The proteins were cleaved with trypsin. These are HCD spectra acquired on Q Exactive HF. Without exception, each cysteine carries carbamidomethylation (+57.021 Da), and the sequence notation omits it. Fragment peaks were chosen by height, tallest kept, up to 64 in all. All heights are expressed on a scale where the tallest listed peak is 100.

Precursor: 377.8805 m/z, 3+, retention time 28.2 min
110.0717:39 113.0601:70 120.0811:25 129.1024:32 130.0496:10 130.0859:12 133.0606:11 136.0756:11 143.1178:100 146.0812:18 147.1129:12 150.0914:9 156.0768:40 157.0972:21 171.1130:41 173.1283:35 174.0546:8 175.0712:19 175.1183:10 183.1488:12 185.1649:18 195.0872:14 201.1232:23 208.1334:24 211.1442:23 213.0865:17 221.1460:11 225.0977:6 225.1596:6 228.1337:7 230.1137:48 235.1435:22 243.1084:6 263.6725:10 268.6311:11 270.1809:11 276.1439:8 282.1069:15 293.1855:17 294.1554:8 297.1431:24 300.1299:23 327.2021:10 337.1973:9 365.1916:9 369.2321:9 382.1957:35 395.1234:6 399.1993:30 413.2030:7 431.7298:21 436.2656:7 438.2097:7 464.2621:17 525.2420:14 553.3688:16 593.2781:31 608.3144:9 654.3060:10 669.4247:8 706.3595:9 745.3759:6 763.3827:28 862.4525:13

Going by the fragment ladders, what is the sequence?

The precursor, m/z 377.8805 with charge state 3+, has neutral mass 1130.620 Da.

Here is the y series, read from the C-terminus and starting from water plus a proton (19.018):
y1 156.0768: +137.0590 = H
y2 243.1084: +87.0316 = S
y3 300.1299: +57.0215 = G
y4 399.1993: +99.0694 = V
y6 593.2781: +194.0788 = possibly G + H (order not shown)
y7 706.3595: +113.0814 = L/I
y8 763.3827: +57.0232 = G
y9 862.4525: +99.0698 = V
Subtract the last y ion from the whole peptide (MH+): 269.17 = possibly L/I + R (order not shown)

b ions in order from the N-terminus, measured from a proton (1.007):
b ion 157.0972: +156.0899 = possibly R, or G + V (order not shown)
b ion 270.1809: +113.0837 = L/I

Reading, N- to C-terminus: [gap 156.0899]LVGL[gap 194.0788]VGSH (unresolved stretches are given as masses). Each L may be isoleucine.

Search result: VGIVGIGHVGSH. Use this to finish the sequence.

Gap 156.0899 -> VG (156.090)
Gap 194.0788 -> GH (194.080)
Its calculated mass is 1130.620 Da, and the precursor gives 1130.620.

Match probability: 99%
Explained peaks: 156.0768 [y1] | 243.1084 [y2] | 300.1299 [y3] | 399.1993 [y4] | 268.6311 [y5++] | 593.2781 [y6] | 297.1431 [y6++] | 706.3595 [y7] | 763.3827 [y8] | 382.1957 [y8++] | 862.4525 [y9] | 431.7298 [y9++] | 157.0972 [b2] | 270.1809 [b3] | 225.0977 [y2-H2O] | 745.3759 [y8-H2O] | 436.2656 [b10-H2O++] | 129.1024 [a2] | 228.1337 [int(GIG)] | 294.1554 [int(GHV)] | 327.2021 [int(GIVG)] | 365.1916 [int(GIGH)] | 110.0717 [Imm-H]